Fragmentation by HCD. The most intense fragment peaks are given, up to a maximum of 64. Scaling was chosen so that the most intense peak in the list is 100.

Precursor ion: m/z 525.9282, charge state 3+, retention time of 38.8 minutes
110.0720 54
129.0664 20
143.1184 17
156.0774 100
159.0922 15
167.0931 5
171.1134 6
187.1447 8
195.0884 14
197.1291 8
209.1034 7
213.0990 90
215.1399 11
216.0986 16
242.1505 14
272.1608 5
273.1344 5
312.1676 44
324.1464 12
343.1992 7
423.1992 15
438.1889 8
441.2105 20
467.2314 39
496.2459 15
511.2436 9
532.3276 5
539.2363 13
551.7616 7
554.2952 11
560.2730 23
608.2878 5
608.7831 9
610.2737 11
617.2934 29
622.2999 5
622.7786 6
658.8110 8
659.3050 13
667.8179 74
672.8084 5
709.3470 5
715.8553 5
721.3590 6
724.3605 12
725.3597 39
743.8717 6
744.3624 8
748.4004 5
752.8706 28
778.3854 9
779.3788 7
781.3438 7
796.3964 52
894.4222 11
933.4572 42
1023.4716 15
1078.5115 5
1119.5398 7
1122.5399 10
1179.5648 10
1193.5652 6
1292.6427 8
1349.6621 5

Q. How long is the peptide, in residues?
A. Length: 15 residues.

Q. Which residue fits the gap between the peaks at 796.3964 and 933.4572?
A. The two peaks differ by 137.0608; this matches histidine (H), residue mass 137.0589.

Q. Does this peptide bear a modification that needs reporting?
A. No, there is none to report.

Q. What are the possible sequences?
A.
* AGLTNWHAGNIEVGH	confident

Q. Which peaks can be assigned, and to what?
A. 110.07 (imm H) | 129.07 (b2) | 143.12 (internal GL-CO) | 156.08 (y1) | 159.09 (imm W) | 171.11 (internal GL) | 187.14 (internal LT-CO) | 195.09 (y2-H2O) | 197.13 (internal LT-H2O) | 209.10 (internal HA) | 213.10 (y2) | 215.14 (internal LT) | 216.10 (internal TN) | 242.15 (b3) | 272.16 (internal GLT) | 312.17 (y3) | 324.15 (internal WH) | 343.20 (b4) | 423.20 (y4-H2O) | 438.19 (internal NWH) | 441.21 (y4) | 467.23 (y9^2) | 539.24 (internal TNWH) | 551.76 (y10-NH3^2) | 554.30 (y5) | 560.27 (y10^2) | 608.29 (y11-H2O^2) | 608.78 (y11-NH3^2) | 617.29 (y11^2) | 658.81 (y12-H2O^2) | 659.31 (y12-NH3^2) | 667.82 (y12^2) | 724.36 (y13^2) | 725.36 (y7) | 743.87 (y14-H2O^2) | 744.36 (y14-NH3^2) | 752.87 (y14^2) | 778.39 (y8-H2O) | 796.40 (y8) | 933.46 (y9) | 1119.54 (y10)

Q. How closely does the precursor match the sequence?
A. The deviation from the calculated m/z of 525.9269 is +2.4 ppm.

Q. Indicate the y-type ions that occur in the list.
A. y1, y2, y3, y4, y5, y7, y8, y9, y10, y11, y12, y13 and y14.

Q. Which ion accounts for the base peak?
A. m/z 156.0774 is labelled y1, which refers to the last residue (H), charge 1+.